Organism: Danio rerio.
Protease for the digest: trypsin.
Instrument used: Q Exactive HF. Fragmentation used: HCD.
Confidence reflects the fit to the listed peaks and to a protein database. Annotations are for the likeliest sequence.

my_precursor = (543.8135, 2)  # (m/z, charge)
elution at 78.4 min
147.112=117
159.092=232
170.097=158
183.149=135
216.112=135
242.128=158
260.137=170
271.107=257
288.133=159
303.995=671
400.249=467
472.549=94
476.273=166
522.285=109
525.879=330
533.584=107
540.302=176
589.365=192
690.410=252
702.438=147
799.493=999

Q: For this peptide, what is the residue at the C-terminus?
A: K, lysine.

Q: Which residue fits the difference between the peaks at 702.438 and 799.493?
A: The interval measures 97.055 and matches proline (P), residue mass 97.053.

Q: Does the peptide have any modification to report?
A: No reportable modification.

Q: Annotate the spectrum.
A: y1 = 147.112; imm W = 159.092; a2 = 260.137; b2 = 288.133; y7^2 = 400.249; y4 = 476.273; int(PLIES) = 540.302; y6 = 702.438; y7 = 799.493

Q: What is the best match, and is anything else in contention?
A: WTPLIESIK
ID confidence: 0.99

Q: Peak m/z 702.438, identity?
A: m/z 702.438 corresponds to y6, i.e. the last 6 residues (LIESIK), charge 1+.

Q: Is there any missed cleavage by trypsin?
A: None.

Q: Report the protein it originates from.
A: Uncharacterized protein cngb1a isoform X1 (cngb1a, A0A8M3AS70), residues 379 to 387.